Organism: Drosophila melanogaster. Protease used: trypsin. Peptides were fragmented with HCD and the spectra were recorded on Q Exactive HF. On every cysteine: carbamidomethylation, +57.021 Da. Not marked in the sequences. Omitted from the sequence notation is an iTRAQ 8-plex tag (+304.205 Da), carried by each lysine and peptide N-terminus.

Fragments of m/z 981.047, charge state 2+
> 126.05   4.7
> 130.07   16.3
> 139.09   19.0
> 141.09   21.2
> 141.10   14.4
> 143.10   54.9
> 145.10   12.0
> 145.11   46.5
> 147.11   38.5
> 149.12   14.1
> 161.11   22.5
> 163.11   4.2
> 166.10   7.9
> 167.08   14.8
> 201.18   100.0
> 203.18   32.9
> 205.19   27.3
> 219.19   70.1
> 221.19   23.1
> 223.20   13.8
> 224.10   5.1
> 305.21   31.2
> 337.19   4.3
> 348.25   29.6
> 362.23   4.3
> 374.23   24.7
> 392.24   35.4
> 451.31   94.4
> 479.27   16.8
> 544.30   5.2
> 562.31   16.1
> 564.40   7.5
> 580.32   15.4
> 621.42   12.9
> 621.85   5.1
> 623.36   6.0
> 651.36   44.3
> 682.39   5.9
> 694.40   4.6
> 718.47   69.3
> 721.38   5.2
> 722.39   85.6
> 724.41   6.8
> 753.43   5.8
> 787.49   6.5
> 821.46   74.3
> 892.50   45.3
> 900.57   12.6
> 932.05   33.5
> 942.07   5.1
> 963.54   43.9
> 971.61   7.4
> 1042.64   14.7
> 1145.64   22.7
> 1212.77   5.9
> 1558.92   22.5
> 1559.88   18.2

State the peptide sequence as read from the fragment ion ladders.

The precursor, m/z 981.047 with charge state 2+, has neutral mass 1960.079 Da.

y ladder from the C-terminus, baseline water + proton = 19.018:
y1 451.31: +432.29 = K(+304.21)
y2 564.40: +113.09 = L/I
y3 621.42: +57.02 = G
y4 718.47: +97.05 = P
Step from the last y ion to MH+: 1242.62 = a gap of unknown composition

b series read N-terminus first; origin at a proton (1.007):
b1 392.24: +391.23 = S with the terminal +304.21
b2 479.27: +87.03 = S
b3 580.32: +101.05 = T
b4 651.36: +71.04 = A
b5 722.39: +71.03 = A
b6 821.46: +99.07 = V
b7 892.50: +71.04 = A
b8 963.54: +71.04 = A

Joining the ladders at b 963.54 and y 718.47: 280.08 = a gap of unknown composition

These singly charged ions give only part of the sequence: SSTAAVAA<gap 280.08>PGLK. L stands for leucine or isoleucine, which have the same mass.

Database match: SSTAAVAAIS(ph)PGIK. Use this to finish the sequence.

- IS(ph): calculated 280.082, observed 280.08
Calculated mass 1960.086 Da; observed 1960.079 Da.

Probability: 99%
Fragment matches: 392.24 is b1, 451.31 is y1, 479.27 is b2, 562.31 is b3-H2O, 564.40 is y2, 580.32 is b3, 621.42 is y3, 623.36 is a4, 651.36 is b4, 694.40 is a5, 718.47 is y4, 722.39 is b5, 787.49 is y5-H3PO4, 821.46 is b6, 892.50 is b7, 900.57 is y6-H3PO4, 932.05 is parent-H3PO4²⁺, 963.54 is b8, 971.61 is y7-H3PO4, 1042.64 is y8-H3PO4, 1145.64 is b10-H3PO4, 1212.77 is y10-H3PO4